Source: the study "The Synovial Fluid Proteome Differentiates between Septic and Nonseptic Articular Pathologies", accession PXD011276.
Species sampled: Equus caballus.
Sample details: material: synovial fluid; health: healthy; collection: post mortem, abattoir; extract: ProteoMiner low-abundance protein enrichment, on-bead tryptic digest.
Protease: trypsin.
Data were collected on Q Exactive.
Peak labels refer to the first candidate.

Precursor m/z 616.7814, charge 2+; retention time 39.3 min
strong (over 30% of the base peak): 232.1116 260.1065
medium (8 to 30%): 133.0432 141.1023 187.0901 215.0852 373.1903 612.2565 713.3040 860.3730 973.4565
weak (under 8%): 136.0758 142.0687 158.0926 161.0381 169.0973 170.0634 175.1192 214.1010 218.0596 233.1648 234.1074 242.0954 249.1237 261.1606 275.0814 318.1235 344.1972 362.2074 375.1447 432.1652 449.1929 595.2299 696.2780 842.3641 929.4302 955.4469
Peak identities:
ion	m/z
y1	175.1192
y4	449.1929
y5	612.2565
y6	713.3040
y7	860.3730
y8	973.4565
b2	260.1065
b3	373.1903
y1-NH3	158.0926
y2-NH3	318.1235
y3-NH3	375.1447
y4-NH3	432.1652
y5-NH3	595.2299
y6-NH3	696.2780
y7-H2O	842.3641
y8-H2O	955.4469
b2-H2O	242.0954
a1	133.0432
a2	232.1116
internal GC[Carbamidomethyl]	218.0596
internal LF-CO	233.1648
internal FT	249.1237
internal LF	261.1606
internal GGC[Carbamidomethyl]	275.0814
internal LFT-H2O	344.1972
internal LFT	362.2074
imm Y	136.0758
Candidate: C[Carbamidomethyl]VLFTYGGC[Carbamidomethyl]R
Estimated confidence: firm, 99%
PTMs: carbamidomethylation on C1 and carbamidomethylation on C9; Chemical formula: C53H81N15O15S2; Monoisotopic mass: 1231.5478 Da; Bonds covered: 6 of 9; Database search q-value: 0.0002; Observed mass: 1231.548 Da; Residues the ladder does not order: C1-V2, G7-C9